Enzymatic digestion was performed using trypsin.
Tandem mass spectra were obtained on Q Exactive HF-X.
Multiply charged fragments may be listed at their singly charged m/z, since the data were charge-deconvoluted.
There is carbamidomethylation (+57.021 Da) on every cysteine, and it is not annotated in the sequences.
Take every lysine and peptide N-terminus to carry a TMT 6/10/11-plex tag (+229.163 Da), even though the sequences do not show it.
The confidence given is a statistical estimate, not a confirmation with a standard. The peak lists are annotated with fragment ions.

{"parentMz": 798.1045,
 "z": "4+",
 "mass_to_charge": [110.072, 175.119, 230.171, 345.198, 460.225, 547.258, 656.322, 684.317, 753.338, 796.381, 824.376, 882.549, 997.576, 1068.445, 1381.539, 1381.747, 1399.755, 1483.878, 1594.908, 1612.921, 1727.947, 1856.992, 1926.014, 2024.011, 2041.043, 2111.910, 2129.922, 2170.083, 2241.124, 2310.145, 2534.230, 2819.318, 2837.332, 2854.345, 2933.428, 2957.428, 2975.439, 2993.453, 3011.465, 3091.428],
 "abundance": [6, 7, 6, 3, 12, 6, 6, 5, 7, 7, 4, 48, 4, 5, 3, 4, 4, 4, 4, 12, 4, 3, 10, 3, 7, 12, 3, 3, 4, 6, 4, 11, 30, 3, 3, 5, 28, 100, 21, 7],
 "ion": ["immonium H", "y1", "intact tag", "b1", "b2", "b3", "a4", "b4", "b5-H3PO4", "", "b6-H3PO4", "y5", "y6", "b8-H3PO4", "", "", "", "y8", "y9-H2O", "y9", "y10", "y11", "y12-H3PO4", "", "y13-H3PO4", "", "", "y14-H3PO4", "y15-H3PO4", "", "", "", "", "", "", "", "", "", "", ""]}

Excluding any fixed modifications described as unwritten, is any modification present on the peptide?
Yes, the following: phosphorylation on S5 and phosphorylation on S9.

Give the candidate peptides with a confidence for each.
DDSHS[Phospho]AEDS[Phospho]EDEKEDHKNVR
Probability correct: 0.99